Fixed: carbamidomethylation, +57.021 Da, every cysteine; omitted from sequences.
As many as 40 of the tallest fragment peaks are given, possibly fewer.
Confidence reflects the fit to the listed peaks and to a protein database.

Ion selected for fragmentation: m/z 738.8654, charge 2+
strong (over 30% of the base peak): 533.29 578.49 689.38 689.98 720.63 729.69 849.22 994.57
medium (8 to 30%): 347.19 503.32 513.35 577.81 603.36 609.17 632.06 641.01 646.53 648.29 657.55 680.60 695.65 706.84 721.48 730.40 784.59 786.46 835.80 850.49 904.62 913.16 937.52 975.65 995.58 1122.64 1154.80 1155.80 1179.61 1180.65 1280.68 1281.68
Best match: VPTGQGSGFIWGDR
P(correct): 0.99
Competing matches: n/a
PTMs: none
Matched intensity: 47%
Residues whose order the peaks leave open: G8-F9, G12-R14
Fragment assignments: 347.19 [y3], 533.29 [y4], 632.06 [y12-H2O++], 641.01 [y12++], 646.53 [y5], 689.38 [y13++], 729.69 [parent-H2O++], 850.49 [y7], 937.52 [y8], 994.57 [y9], 995.58 [y9 isotope], 1122.64 [y10], 1179.61 [y11], 1180.65 [y11 isotope], 1280.68 [y12], 1281.68 [y12 isotope]

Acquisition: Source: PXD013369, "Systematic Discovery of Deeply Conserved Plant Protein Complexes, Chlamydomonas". The material is from Chlamydomonas reinhardtii. Native lysis (liquid N2 grinding, freeze-thaw, NP40 buffer, sonication) or CelLytic PN nuclear extraction; SEC (BioSep-SEC-s4000) or mixed-bed ion exchange (PolyWAX-PolyWAX-PolyCAT); trypsin digestion (SP3 or in solution); C18 desalting; 75 min topspeed CID LC-MS/MS on Orbitrap Fusion or Fusion Lumos. The proteins were cleaved with trypsin. The fragment scans are low resolution (about ±0.5 m/z).